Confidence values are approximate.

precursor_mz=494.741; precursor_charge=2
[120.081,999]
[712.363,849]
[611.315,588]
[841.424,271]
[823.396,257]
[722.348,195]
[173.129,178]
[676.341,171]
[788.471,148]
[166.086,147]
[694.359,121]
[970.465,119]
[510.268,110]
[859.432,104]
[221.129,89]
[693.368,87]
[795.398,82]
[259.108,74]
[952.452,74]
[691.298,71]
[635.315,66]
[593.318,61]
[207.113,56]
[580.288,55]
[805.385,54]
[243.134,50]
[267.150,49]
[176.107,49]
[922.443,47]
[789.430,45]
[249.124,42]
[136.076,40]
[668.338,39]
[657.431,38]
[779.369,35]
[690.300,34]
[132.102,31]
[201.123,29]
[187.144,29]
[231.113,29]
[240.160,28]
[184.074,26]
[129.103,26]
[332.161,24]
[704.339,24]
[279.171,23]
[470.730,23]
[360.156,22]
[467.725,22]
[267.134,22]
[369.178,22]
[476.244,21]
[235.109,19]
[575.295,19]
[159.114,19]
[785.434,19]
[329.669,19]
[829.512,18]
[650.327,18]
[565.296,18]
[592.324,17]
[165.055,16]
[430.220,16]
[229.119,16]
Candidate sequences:
1) [Acetyl]-SFTTRSTF (confidence 99%)
Modified residues: acetylation on the N-terminus | Formula: C44H65N11O15 | Bond coverage: 7 of 7 | Protein's organism: Homo sapiens | Precursor neutral mass: 987.467 Da | Residues the ladder does not order: none
Explained peaks: 120.081 immonium F, 166.086 y1, 249.124 a2, 259.108 b2-H2O, 267.134 y2, 360.156 b3-H2O, 430.220 y7²⁺, 510.268 y4, 611.315 y5, 635.315 b5, 694.359 y6-H2O, 704.339 b6-H2O, 712.363 y6, 722.348 b6, 795.398 a7, 805.385 b7-H2O, 823.396 b7, 841.424 y7-H2O, 859.432 y7

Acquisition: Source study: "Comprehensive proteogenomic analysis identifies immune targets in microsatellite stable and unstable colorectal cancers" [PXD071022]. Sample source (organism): Homo sapiens. Frozen tumour tissue was homogenised and lysed in CHAPS. MHC I complexes were immunoprecipitated with W6/32, eluted with acid and peptides desalted on C18 stage tips. Runs used a nanoLC Aurora 25 cm C18 column with a 106 min gradient on an Orbitrap Ascend in DDA mode. Sample conditions: material: primary tumor tissue (colon); clinical group: colorectal adenocarcinoma; extract: HLA class I peptides (W6/32 immunoprecipitation). Measurement was carried out with no protease digestion. Acquired on Orbitrap Ascend.